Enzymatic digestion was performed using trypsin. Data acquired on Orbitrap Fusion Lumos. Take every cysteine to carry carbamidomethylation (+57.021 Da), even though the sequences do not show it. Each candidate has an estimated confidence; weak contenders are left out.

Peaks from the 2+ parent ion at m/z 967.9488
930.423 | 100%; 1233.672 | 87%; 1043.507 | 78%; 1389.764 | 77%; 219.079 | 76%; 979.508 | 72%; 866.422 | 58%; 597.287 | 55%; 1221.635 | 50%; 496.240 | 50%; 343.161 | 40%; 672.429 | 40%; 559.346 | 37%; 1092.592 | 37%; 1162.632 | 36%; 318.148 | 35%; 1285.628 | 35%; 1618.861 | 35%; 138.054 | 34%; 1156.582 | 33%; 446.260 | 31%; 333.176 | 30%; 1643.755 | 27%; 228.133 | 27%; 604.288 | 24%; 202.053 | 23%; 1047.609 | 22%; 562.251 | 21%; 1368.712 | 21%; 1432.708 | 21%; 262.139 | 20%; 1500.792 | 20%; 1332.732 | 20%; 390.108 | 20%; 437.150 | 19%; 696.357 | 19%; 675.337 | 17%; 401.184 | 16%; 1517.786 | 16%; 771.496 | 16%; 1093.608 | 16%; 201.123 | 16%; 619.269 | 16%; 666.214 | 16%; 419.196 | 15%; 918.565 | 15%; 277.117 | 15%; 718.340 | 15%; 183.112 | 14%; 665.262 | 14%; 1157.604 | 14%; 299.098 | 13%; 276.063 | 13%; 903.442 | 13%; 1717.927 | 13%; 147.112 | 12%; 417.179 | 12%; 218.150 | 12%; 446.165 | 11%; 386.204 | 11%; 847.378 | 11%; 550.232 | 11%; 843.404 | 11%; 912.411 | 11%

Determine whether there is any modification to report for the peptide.
Yes: oxidation on M10.

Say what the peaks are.
  147.112 y1 +K
  262.139 y2 +D
  333.176 y3 +A
  496.240 y4 +Y
  597.287 y5 +T
  696.357 y6 +V
  930.423 y8 +SM[Oxidation]
  1043.507 y9 +L
  1156.582 y10 +L
  1285.628 y11 +E
  1432.708 y12 +F
  228.133 b2 +IN
  343.161 b3 +D
  866.422 y8-CH4SO
  912.411 y8-H2O
  979.508 y9-CH4SO
  1092.592 y10-CH4SO
  1221.635 y11-CH4SO
  1368.712 y12-CH4SO
  1643.755 y14-CH4SO
  390.108 internal NDC
  437.150 internal CFE
  550.232 internal CFEL

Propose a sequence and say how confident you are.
{"INDCFELLSM[Oxidation]VTYADK": "99%"}